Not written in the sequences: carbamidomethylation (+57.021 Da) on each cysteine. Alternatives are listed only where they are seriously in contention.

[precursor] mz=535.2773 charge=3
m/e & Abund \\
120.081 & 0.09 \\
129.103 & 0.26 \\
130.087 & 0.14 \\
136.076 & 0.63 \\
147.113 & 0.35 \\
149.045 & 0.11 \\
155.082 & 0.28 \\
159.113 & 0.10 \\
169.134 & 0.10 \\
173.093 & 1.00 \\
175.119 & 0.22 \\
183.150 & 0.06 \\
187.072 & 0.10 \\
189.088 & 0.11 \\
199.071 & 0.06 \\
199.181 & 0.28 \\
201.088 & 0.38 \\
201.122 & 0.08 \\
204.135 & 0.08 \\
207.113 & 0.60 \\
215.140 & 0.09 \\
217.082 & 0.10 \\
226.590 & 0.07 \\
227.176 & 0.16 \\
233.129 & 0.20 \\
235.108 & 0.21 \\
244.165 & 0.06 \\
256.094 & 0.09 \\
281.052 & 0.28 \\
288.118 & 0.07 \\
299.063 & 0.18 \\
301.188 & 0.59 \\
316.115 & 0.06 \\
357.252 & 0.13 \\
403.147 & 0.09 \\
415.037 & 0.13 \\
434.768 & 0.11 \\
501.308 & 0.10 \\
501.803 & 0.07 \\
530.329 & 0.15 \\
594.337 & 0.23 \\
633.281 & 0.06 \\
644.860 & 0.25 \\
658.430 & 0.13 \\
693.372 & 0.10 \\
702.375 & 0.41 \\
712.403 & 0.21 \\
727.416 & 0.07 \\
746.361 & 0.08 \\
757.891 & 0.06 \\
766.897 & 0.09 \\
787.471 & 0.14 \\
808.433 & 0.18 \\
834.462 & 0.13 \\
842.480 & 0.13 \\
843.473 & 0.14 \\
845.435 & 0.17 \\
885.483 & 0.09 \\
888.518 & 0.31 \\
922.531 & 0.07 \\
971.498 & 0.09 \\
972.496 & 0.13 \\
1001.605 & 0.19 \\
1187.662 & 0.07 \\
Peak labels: y1 = 175.119, y4 = 530.329, y5 = 658.430, y6 = 787.471, y7 = 888.518, y8 = 1001.605, y8^2 = 501.308, y10 = 1187.662, y10^2 = 594.337, y11^2 = 644.860, y12^2 = 702.375, y13^2 = 766.897, b2 = 201.088, b3 = 316.115, y12-H2O^2 = 693.372, y13-H2O^2 = 757.891, a2 = 173.093, a3 = 288.118, internal EDTG = 403.147
Leading candidate: AEDTGELTEKEIIR 99%
Mods: none
Formula: C67H114N18O27
Monoisotopic mass: 1602.8101 Da
Observed mass: 1602.810 Da

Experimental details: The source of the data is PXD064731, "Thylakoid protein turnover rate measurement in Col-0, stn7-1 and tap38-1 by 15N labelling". The sample analysed here came from Arabidopsis thaliana. Sample details: strain: Col-0; genotype: wild type; treatment: 15N metabolic labelling. Enzymatic digestion was performed using trypsin. Mass spectrometer Orbitrap Exploris 240, fragmentation HCD.